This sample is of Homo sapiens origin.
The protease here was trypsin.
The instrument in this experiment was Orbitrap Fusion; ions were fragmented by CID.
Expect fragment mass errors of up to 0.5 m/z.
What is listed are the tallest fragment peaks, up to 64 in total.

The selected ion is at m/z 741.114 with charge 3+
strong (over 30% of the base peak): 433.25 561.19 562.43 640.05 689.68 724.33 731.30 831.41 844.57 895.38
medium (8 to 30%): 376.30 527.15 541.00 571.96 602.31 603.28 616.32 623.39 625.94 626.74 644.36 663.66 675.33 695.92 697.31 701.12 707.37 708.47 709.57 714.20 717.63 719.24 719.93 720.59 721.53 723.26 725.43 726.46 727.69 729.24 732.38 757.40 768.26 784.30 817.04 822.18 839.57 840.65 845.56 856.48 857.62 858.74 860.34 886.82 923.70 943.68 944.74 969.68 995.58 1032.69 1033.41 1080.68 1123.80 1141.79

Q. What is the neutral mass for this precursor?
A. Computed: 2220.320 Da. Method: (m/z − 1.00728) × 3.

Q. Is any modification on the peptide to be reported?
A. Yes, the peptide has a TMT 6/10/11-plex tag on the N-terminus, acetylation on K13 and a TMT 6/10/11-plex tag on K16.

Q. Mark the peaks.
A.
376.30,y1 +K(tmt)
433.25,y2 +G
561.19,y3 +Q
731.30,y4 +K(ac)
844.57,y5 +L
943.68,y6 +V
1080.68,y7 +H
541.00,y7++
644.36,b4
757.40,b5 +I
856.48,b6 +V
969.68,b7 +I
1141.79,b9 +TA
640.05,b10++ +H
689.68,b11++ +V
831.41,b13++ +LK(ac)
895.38,b14++ +Q
923.70,b15++ +G
616.32,b15+++ or a4
732.38,y4 13C
845.56,y5 13C
944.74,y6 13C

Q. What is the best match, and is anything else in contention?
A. (tmt)-LGEDIVITAHVLK(ac)QGK(tmt) (0.99)

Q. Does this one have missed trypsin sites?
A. No, none.